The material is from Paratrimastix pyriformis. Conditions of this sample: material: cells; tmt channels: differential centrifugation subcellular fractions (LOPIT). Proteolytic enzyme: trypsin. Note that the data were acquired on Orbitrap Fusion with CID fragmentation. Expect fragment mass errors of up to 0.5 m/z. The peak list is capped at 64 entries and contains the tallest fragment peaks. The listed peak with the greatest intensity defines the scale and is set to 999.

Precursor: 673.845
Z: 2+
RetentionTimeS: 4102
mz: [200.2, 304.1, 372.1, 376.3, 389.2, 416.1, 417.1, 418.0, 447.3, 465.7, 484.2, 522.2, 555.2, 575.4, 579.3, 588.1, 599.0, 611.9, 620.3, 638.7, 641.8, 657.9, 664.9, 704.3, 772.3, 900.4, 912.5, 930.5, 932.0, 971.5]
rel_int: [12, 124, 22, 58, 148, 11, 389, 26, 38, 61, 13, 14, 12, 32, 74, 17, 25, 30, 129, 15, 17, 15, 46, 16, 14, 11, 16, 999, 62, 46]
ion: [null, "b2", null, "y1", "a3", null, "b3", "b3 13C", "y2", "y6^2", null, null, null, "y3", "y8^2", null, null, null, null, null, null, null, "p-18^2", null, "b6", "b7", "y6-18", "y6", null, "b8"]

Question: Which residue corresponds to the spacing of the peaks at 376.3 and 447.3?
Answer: The step is 71.0; alanine (A) has residue mass 71.0 and matches it.

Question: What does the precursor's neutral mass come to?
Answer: With 1.00728 as the proton mass, (m/z − 1.00728) × 2 = 1345.675 Da.

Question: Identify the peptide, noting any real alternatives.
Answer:
1) (+42.01)-M(+15.99)NIPEEQAK(+229.16) (confidence 99%)

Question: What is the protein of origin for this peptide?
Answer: Autophagy-related protein 18 (PAPYR_7472, A0ABQ8UK71), residues 1 to 9.